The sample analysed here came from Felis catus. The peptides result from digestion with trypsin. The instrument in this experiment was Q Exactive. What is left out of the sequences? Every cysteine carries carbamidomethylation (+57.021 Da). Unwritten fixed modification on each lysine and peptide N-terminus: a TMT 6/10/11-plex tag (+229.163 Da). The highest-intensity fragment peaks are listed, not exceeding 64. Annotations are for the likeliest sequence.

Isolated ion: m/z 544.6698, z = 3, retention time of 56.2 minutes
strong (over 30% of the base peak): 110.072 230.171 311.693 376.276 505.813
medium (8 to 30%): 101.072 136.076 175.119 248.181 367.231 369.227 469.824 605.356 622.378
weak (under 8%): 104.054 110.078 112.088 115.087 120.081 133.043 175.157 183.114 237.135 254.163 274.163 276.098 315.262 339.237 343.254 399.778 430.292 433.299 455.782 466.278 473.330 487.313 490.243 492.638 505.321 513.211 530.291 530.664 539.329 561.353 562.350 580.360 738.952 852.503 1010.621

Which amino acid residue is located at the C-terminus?
Arginine [R].

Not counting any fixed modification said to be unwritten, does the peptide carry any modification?
No modification to report.

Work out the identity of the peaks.
175.119 y1 +R | 369.227 y3 +PP | 622.378 y5 +PR | 311.693 y5^2 | 343.254 b1 +L | 430.292 b2 +S | 399.778 b5^2 +IVR | 1010.621 b7 +PD | 505.813 b7^2 | 254.163 y2-H2O | 605.356 y5-NH3 | 315.262 a1 | 112.088 imm(R-NH3) | 230.171 intact tag

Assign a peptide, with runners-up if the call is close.
LSIVRPDPRPPR - very high, 99%

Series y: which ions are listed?
y1, y3 and y5.

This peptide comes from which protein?
C4a anaphylatoxin (A0ABI7YU38), residues 576 to 587.